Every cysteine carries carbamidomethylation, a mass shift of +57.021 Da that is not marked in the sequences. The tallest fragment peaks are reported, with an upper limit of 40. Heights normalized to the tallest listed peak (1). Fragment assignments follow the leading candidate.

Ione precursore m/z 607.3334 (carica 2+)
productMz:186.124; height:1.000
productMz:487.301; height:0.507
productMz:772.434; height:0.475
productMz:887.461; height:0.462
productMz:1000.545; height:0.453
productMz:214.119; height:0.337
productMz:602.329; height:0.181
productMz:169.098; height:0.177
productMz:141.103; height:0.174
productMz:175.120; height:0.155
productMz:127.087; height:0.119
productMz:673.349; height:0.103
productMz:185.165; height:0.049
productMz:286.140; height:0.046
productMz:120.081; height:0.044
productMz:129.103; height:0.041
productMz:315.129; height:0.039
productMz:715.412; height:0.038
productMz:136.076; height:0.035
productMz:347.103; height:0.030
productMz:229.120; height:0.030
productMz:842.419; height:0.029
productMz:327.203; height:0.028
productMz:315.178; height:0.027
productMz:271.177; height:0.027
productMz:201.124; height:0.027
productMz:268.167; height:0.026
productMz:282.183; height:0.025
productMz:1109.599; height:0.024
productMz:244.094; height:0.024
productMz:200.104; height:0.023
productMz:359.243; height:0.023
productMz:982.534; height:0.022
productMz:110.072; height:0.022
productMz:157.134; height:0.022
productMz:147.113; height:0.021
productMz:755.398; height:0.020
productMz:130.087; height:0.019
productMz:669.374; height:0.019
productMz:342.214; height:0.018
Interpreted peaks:
175.120  y1
186.124  a2
200.104  int. GAA
201.124  int. ID-CO
214.119  b2
229.120  int. ID
244.094  int. DGA
271.177  y2-NH3
286.140  int. IDG
315.129  int. DGAA
327.203  b3
342.214  y3-NH3
359.243  y3
487.301  y5
602.329  y6
715.412  y7
772.434  y8
887.461  y9
982.534  y10-H2O
1000.545  y10
Proposed peptides: {"NVIDGIDGAAIR": "very high"}
Theoretical neutral mass: 1212.6463 Da; Precursor error: +4.9 ppm; Intensity explained: 79%; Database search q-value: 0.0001; Protein: Motility protein A (HMPREF9195_01565, A0AA87NL93); Measured neutral mass: 1212.652 Da

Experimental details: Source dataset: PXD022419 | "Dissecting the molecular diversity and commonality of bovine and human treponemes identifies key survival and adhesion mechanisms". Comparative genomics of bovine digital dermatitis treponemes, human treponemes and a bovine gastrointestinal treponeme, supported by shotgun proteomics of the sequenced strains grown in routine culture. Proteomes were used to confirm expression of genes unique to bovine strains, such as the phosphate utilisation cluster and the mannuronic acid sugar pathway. Sample details: organism: Treponema sp. T19; material: cell pellet. The protease here was trypsin. Measured on Q Exactive.